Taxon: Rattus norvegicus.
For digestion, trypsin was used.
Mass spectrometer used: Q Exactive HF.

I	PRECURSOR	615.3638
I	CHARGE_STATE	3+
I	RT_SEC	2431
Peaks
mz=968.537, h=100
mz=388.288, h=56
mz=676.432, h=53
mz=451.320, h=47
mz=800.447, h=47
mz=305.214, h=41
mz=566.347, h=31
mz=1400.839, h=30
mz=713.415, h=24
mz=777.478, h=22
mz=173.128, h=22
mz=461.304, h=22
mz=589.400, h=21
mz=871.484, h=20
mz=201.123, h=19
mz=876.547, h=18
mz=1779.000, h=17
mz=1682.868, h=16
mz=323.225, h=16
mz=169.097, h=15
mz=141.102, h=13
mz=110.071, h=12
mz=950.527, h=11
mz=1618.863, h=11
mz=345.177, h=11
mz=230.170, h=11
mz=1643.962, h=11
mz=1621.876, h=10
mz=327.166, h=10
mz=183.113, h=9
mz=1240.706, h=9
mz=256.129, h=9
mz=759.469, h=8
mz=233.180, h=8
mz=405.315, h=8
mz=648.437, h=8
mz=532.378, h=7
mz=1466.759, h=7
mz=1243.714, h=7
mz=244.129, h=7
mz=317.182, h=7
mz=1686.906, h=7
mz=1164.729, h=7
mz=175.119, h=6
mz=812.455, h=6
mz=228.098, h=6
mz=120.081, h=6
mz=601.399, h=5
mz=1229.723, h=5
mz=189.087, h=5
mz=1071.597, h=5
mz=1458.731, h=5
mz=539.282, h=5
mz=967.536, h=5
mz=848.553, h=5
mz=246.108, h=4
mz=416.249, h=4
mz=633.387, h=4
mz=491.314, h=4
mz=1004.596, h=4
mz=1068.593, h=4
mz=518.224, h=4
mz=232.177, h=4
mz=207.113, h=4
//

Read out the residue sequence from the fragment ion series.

Charge 3+ and m/z 615.3638 put the neutral mass of the precursor at 1843.070 Da.

y ladder, read from the C-terminal end, beginning with water plus a proton (19.018):
y1 451.320: +432.302 = K(+304.21)
y2 566.347: +115.027 = D
y3 713.415: +147.068 = F
y4 800.447: +87.032 = S
y5 871.484: +71.037 = A
y6 968.537: +97.053 = P
y7 1400.839: +432.302 = K(+304.21)
y(n) 1643.962: +243.123 = a gap that could be R + S
The last y ion falls 200.11 short of MH+, which corresponds to a gap that could be L/I + S, or T + V

b ions, from the N-terminus, starting at a proton (1.007):
b2 201.123: +200.116 = a gap that could be L/I + S, or T + V
b4 345.177: +144.054 = a gap that could be G + S
b6 876.547: +531.370 = a gap that could be K(+304.21) + V

Across the two ladders, b 345.177 to the complement of y 1400.839: 99.07 = V

Combined: [200.116 Da][144.054 Da]VK[TMTpro]PASFDK[TMTpro]. These steps give only the mass of each gap.

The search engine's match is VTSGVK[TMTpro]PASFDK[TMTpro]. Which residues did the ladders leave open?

200.116: VT, 200.116 by calculation
144.054: SG, 144.053 by calculation
Total: 1843.070 Da calculated, 1843.070 Da from the precursor.

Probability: 0.99
Explained peaks: 451.320: y1; 566.347: y2; 713.415: y3; 800.447: y4; 871.484: y5; 968.537: y6; 1400.839: y7; 1643.962: y10; 201.123: b2; 345.177: b4; 876.547: b6; 950.527: y6-H2O; 183.113: b2-H2O; 327.166: b4-H2O; 173.128: a2; 317.182: a4; 848.553: a6; 141.102: internal PA-CO; 169.097: internal PA; 189.087: internal TS; 228.098: internal TSG-H2O; 244.129: internal SGV; 246.108: internal TSG; 256.129: internal PAS; 518.224: internal PASFD; 532.378: internal VK[TMTpro]; 589.400: internal GVK[TMTpro]; 601.399: internal K[TMTpro]PA; 676.432: internal SGVK[TMTpro]; 120.081: imm F; 305.214: tag ion